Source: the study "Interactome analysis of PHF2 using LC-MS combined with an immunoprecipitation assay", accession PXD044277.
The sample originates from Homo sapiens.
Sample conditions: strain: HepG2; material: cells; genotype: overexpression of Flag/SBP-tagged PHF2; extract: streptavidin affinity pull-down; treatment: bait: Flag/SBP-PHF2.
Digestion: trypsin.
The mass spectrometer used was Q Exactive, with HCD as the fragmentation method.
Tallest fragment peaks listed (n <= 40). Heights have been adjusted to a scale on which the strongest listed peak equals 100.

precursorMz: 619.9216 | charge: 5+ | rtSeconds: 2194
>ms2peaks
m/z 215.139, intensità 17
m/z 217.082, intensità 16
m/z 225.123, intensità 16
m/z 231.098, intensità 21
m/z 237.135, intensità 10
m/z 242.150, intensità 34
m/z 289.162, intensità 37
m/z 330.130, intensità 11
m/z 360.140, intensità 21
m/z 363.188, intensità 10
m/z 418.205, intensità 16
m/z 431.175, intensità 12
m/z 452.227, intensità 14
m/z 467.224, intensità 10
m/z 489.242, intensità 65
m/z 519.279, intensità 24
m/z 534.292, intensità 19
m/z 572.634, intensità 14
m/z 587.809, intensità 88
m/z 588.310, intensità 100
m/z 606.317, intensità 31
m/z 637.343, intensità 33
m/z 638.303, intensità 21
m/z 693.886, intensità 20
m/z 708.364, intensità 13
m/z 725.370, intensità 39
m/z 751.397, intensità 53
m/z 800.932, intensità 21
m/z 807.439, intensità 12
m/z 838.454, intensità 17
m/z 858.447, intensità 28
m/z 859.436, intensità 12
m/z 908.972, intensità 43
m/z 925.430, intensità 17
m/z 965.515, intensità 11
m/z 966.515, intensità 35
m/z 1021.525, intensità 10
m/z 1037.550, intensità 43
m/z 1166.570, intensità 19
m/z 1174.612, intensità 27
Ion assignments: 215.139 int(IT), 217.082 int(TD), 225.123 b2-NH3, 231.098 int(TE), 237.135 int(VH), 242.150 b2, 330.130 int(DVD), 360.140 int(TEE), 363.188 y6++, 418.205 y3, 431.175 int(TDVD), 467.224 int(VEHT), 489.242 y4, 519.279 y9++, 534.292 y14+++, 572.634 y15+++, 587.809 y10++, 588.310 y5, 606.317 y16+++, 637.343 y11++, 693.886 y12++, 708.364 b6, 725.370 y6, 751.397 y13++, 800.932 y14++, 807.439 b7, 838.454 y7, 858.447 y15++, 908.972 y16++, 965.515 y17++, 966.515 y8, 1037.550 y9, 1166.570 b10, 1174.612 y10
Ranking:
* LQVEHTVTEEITDVDLVHAQIHVAE[+57.0215]GR 0.55
* other 0.45